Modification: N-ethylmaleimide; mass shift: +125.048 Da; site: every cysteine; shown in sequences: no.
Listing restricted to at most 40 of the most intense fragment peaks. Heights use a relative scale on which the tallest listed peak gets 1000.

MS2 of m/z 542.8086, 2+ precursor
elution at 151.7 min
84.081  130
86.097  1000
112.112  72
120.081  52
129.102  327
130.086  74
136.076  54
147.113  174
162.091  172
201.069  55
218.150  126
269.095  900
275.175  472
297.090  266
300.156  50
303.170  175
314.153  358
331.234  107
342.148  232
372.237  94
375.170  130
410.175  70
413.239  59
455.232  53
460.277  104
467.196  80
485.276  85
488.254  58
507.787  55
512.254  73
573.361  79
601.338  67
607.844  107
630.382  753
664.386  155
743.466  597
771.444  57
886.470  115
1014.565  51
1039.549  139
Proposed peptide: CILGLELAK
Assignment confidence: 0.99
Also possible: none
Modified residues: only the fixed ones; Molecular formula: C49H85N11O14S; Mass error: +2.6 ppm; Bond coverage: 7 of 8; Organism: Drosophila melanogaster; Residues whose order the peaks leave open: C1-I2
Labelled peaks: 86.10 = imm L/I | 630.38 = y(6) | 743.47 = y(7) | 314.15 = a(2) | 129.10 = y(1)-H2O | 342.15 = b(2) | 147.11 = y(1) | 84.08 = imm K-NH3 | 218.15 = y(2) | 331.23 = y(3) | 460.28 = y(4) | 372.24 = y(7)^2 | 573.36 = y(5) | 130.09 = y(1)-NH3 | 512.25 = b(4) | 413.24 = internal LGLE | 201.07 = a(1) | 455.23 = b(3) | 300.16 = internal GLE

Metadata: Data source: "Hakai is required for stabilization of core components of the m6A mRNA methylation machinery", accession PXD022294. The sample derives from Drosophila melanogaster. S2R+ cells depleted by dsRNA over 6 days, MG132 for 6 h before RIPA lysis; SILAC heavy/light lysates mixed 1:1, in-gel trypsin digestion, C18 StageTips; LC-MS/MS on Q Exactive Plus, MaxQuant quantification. Proteins were proteolysed with trypsin. Acquisition details: instrument Q Exactive Plus, fragmentation HCD.